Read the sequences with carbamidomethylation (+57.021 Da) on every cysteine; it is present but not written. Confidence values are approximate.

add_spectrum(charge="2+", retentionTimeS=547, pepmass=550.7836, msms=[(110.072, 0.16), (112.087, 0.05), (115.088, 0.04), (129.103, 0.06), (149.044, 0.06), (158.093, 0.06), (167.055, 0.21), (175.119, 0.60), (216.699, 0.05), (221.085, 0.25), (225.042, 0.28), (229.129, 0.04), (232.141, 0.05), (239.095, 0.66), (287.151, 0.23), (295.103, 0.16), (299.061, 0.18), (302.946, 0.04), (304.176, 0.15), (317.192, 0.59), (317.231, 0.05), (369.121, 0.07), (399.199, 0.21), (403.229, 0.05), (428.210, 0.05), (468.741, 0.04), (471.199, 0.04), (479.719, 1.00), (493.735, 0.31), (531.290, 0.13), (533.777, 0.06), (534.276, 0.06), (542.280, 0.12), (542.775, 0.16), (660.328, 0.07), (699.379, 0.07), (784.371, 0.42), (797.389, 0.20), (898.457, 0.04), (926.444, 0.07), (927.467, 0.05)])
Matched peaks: y1 +R (175.119) | y3 +AA (317.192) | y5 +VD (531.290) | y6 +E (660.328) | y7 +H (797.389) | y7^2 (399.199) | b2 +FR (304.176) | b6 (784.371) | b7^2 +A (428.210) | b8 +A (926.444) | y1-NH3 (158.093) | y2-NH3 (229.129) | y8-NH3^2 (468.741) | b2-NH3 (287.151) | a8 (898.457) | Imm-H (110.072) | Imm-R-NH3 (112.087)
Best hit: FRHEVDAAR
Conf.: secure
Modified residues: none | Elemental formula: C47H73N17O14 | Theoretical neutral mass: 1099.5523 Da | Share of listed intensity explained: 43% | Cleavages seen: 6 of 8 | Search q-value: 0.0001 | Protein match: non-specific serine/threonine protein kinase (FRAAL4415, Q0RHH0) | Location: 60-68 | Organism: Frankia alni

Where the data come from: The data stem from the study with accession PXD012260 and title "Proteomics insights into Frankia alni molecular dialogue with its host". The biological material was derived from Frankia alni ACN14a. The sample: strain: ACN14a. Enzyme: trypsin. Spectra were acquired on Q Exactive.